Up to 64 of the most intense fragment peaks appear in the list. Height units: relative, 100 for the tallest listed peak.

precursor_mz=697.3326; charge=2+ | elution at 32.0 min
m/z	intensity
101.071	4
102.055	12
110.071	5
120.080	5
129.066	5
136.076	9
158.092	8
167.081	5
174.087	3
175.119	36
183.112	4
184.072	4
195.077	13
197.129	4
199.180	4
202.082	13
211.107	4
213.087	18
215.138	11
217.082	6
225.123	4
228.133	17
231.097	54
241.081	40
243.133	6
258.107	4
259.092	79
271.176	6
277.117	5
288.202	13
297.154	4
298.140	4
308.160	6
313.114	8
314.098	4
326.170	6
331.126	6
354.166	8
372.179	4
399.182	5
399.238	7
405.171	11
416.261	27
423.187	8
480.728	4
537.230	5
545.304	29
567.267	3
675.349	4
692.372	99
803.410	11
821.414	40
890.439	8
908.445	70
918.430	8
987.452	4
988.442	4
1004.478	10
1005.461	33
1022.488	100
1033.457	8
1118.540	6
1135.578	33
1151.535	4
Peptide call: EEINSEFEQIR
Conf.: 99%
Modifications: none
Molecular formula: C59H92N16O23
Error: -1.1 ppm
Bond coverage: 9 of 10
Peak labels: 175.119 y1, 288.202 y2, 416.261 y3, 545.304 y4, 692.372 y5, 821.414 y6, 908.445 y7, 1022.488 y8, 1135.578 y9, 259.092 b2, 372.179 b3, 158.092 y1-NH3, 271.176 y2-NH3, 399.238 y3-NH3, 675.349 y5-NH3, 803.410 y6-H2O, 890.439 y7-H2O, 1004.478 y8-H2O, 1005.461 y8-NH3, 1118.540 y9-NH3, 241.081 b2-H2O, 354.166 b3-H2O, 102.055 a1, 231.097 a2, 174.087 int NS-CO, 184.072 int NS-H2O, 202.082 int NS, 215.138 int EI-CO, 217.082 int SE, 225.123 int EI-H2O, 228.133 int IN, 243.133 int EI, 258.107 int EQ, 277.117 int EF, 313.114 int NSE-H2O, 331.126 int NSE, 101.071 Q immonium, 120.080 F immonium

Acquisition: MS2 fragmentation method: HCD. No biological sample was used; the peptides were synthesised.